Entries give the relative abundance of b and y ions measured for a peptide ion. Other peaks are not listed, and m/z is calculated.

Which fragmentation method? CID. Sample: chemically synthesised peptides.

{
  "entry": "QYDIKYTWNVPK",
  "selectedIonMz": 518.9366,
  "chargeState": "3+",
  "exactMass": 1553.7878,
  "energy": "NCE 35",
  "peaks": {"574.827": [999, "y(9)^2"], "454.237": [333, "y(7)^2"], "643.356": [333, "y(5)"], "457.277": [291, "y(4)"], "632.340": [291, "y(10)^2"], "244.166": [208, "y(2)"], "744.404": [208, "y(6)"], "907.467": [166, "y(7)"], "322.182": [83, "y(5)^2"], "343.234": [83, "y(3)"], "372.706": [83, "y(6)^2"], "407.156": [83, "b(3)"], "704.848": [83, "b(11)^2"], "713.872": [83, "y(11)^2"], "648.335": [42, "b(5)"]}
}

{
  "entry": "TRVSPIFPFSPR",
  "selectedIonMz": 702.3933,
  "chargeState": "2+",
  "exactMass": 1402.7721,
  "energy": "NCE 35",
  "peaks": {"960.530": [999, "y(8)"], "801.462": [946, "b(7)"], "1146.631": [946, "y(10)"], "603.325": [579, "y(5)"], "1047.562": [579, "y(9)"], "573.819": [526, "y(10)^2"], "654.393": [473, "b(6)"], "1132.615": [421, "b(10)"], "359.204": [368, "y(3)"], "444.257": [315, "b(4)"], "651.870": [315, "y(11)^2"], "750.393": [315, "y(6)"], "1045.583": [315, "b(9)"], "272.172": [263, "y(2)"], "258.156": [210, "b(2)"], "357.224": [210, "b(3)"], "401.235": [210, "b(7)^2"], "480.769": [210, "y(8)^2"], "615.338": [210, "b(11)^2"], "524.285": [158, "y(9)^2"], "1229.668": [158, "b(11)"], "327.700": [105, "b(6)^2"], "523.295": [105, "b(9)^2"], "566.811": [105, "b(10)^2"], "375.700": [53, "y(6)^2"], "506.272": [53, "y(4)"], "541.309": [53, "b(5)"]}
}

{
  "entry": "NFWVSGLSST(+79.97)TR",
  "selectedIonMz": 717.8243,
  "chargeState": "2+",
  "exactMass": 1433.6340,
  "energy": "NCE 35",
  "peaks": {"888.382": [999, "y(8)"], "448.198": [789, "b(3)"], "631.245": [689, "y(5)"], "987.451": [609, "y(9)"], "547.266": [450, "b(4)"], "801.350": [450, "y(7)"], "587.269": [340, "y(10)^2"], "634.298": [340, "b(5)"], "1173.530": [310, "y(10)"], "660.803": [260, "y(11)^2"], "804.404": [260, "b(7)"], "544.213": [190, "y(4)"], "457.181": [130, "y(3)"], "891.436": [130, "b(8)"], "744.329": [120, "y(6)"], "276.167": [110, "y(2)"], "691.320": [110, "b(6)"], "262.119": [90, "b(2)"], "444.695": [40, "y(8)^2"], "372.668": [30, "y(6)^2"], "978.468": [30, "b(9)"], "401.179": [20, "y(7)^2"], "1260.530": [20, "b(11)"], "1159.482": [10, "b(10)"]}
}

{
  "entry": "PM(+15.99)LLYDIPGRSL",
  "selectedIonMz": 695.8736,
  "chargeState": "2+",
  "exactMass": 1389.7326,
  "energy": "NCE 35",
  "peaks": {"529.309": [999, "y(5)"], "920.484": [599, "y(8)"], "642.393": [500, "y(6)"], "749.354": [360, "b(6)"], "757.420": [290, "y(7)"], "1146.652": [280, "y(10)"], "630.326": [270, "b(11)^2"], "862.438": [240, "b(7)"], "1033.568": [230, "y(9)"], "471.264": [190, "b(4)"], "358.180": [180, "b(3)"], "634.327": [150, "b(5)"], "245.095": [120, "b(2)"], "586.810": [110, "b(10)^2"], "573.830": [90, "y(10)^2"], "432.257": [40, "y(4)"], "647.347": [40, "y(11)^2"], "375.235": [20, "y(3)"], "379.214": [20, "y(7)^2"], "959.491": [20, "b(8)"], "1016.512": [20, "b(9)"], "517.287": [10, "y(9)^2"], "1293.687": [10, "y(11)"]}
}